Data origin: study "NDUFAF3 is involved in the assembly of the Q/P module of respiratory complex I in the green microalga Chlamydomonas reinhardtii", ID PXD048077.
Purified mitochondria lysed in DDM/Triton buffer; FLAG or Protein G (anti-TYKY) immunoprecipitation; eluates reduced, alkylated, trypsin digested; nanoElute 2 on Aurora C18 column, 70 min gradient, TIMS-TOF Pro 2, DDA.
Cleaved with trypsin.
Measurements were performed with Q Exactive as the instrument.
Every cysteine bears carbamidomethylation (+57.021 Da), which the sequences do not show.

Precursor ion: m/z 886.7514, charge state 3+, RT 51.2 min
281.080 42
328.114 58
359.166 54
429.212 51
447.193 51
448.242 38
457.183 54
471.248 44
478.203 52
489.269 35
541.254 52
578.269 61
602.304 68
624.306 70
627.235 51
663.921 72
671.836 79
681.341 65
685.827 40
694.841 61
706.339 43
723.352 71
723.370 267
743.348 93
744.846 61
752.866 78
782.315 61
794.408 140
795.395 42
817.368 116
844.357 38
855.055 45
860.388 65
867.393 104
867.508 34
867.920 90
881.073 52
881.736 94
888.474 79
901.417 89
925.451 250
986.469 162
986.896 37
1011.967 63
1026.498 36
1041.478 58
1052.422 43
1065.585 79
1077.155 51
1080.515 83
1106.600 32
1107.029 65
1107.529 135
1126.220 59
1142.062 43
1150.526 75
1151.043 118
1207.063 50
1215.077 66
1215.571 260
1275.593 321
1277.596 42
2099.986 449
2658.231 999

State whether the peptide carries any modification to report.
None.

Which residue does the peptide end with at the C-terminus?
Lysine [K].

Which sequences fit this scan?
#1 TQESLEEGCKLIDETMASFQDVK (high)

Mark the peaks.
489.269 y4 | 723.370 y6 | 794.408 y7 | 925.451 y8 | 1026.498 y9 | 578.269 y10++ | 2099.986 y18 | 1107.029 y19++ | 1150.526 y20++ | 1215.077 y21++ | 817.368 b7 | 1275.593 b11 | 694.841 b12++ | 867.393 b15++ | 1011.967 b18++ | 706.339 y6-NH3 | 1041.478 y18-H2O++ | 541.254 b5-H2O | 685.827 b12-H2O++ | 743.348 b13-H2O++ | 881.073 prec-NH3+++ | 2658.231 prec | 471.248 int LIDE | 1107.529 y19++ isotope

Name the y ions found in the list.
y4, y6, y7, y8, y9, y10, y18, y19, y20 and y21.

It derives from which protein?
Succinate dehydrogenase [ubiquinone] flavoprotein subunit, mitochondrial (CHLRE_14g619133v5, A8HP06), residues 517 to 539.